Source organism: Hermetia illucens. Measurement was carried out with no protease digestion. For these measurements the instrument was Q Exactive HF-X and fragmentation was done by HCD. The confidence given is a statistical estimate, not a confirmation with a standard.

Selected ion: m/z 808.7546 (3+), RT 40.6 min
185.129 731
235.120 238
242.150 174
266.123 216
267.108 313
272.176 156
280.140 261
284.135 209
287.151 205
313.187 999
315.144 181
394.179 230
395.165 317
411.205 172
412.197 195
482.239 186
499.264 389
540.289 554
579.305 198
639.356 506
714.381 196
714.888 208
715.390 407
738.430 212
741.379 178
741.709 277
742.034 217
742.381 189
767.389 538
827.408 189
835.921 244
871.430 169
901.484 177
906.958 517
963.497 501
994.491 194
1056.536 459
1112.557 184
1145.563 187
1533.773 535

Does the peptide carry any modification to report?
None to report.

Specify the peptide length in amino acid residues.
Its length is 20 residues.

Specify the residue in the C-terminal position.
It is histidine (H).

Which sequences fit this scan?
ALQWIAAHPYKDEYVVKQQH [99%]

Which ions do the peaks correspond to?
b3 (313.187); b2 (185.129); y4 (540.289); y12^2+ (767.389); y12 (1533.773); y15^2+ (906.958); y5 (639.356); y16^2+ (963.497); y17^2+ (1056.536); b4 (499.264); y3-NH3 (395.165); y2-NH3 (267.108); AAH internal (280.140); y13^2+ (835.921); HP internal (235.120); y2-H2O (266.123); y6 (738.430); y2 (284.135); QW-CO internal (287.151); y3 (412.197); y13-NH3^2+ (827.408); y9 (1145.563); b4-NH3 (482.239); QW internal (315.144); y7 (901.484); LQ internal (242.150); y14^2+ (871.430)

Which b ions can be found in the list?
b2, b3 and b4.

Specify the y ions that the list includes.
y2, y3, y4, y5, y6, y7, y9, y12, y13, y14, y15, y16 and y17.